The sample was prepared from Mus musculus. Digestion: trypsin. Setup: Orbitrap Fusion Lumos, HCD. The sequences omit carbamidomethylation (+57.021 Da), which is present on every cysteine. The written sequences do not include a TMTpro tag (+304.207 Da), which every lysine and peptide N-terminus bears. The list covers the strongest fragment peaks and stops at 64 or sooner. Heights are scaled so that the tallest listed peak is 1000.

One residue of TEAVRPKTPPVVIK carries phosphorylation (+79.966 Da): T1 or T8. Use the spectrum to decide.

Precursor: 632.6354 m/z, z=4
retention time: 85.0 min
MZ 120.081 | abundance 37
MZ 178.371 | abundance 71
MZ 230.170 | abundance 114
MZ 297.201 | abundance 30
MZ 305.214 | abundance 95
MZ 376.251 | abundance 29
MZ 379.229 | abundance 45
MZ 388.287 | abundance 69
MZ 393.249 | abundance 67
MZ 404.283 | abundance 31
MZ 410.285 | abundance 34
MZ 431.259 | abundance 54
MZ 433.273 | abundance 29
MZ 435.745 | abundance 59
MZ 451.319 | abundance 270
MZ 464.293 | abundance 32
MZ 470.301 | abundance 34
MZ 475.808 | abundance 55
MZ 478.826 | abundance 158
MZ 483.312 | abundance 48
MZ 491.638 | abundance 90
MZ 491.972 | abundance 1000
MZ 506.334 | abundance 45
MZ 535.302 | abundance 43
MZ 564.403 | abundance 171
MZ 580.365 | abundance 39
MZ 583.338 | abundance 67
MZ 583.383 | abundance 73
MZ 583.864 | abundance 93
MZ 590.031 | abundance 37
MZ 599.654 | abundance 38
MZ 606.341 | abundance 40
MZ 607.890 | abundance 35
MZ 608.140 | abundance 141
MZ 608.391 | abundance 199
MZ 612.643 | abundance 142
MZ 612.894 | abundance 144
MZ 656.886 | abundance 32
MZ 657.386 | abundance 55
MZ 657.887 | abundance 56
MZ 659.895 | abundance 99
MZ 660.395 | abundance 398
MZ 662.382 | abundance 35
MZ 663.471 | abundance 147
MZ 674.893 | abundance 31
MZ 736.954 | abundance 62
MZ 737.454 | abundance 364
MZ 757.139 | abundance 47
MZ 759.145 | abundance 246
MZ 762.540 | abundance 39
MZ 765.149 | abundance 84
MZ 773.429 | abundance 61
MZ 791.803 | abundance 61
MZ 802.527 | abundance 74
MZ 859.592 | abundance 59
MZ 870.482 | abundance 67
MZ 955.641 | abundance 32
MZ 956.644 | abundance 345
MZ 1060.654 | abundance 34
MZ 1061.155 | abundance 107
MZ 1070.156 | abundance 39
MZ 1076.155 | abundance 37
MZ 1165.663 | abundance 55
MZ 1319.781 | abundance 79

Site = T8; peptide = TEAVRPKT[+79.9663]PPVVIK. Judged by b5^2+ at 431.259, b2 at 535.302 and b3 at 606.341, the fit is to T8 and not to T1.

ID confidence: firm
Fragment ions: 305.214 tag ion, 393.249 int. PPVV, 431.259 b5^2+, 451.319 y1, 464.293 b7^3+, 478.826 y6^2+, 506.334 int. PPVVI, 535.302 b2, 564.403 y2, 606.341 b3, 608.140 precursor-H3PO4^4+, 608.391 precursor-H3PO4^4+ iso1, 663.471 y3, 737.454 b8-H3PO4^2+, 762.540 y4, 859.592 y5, 956.644 y6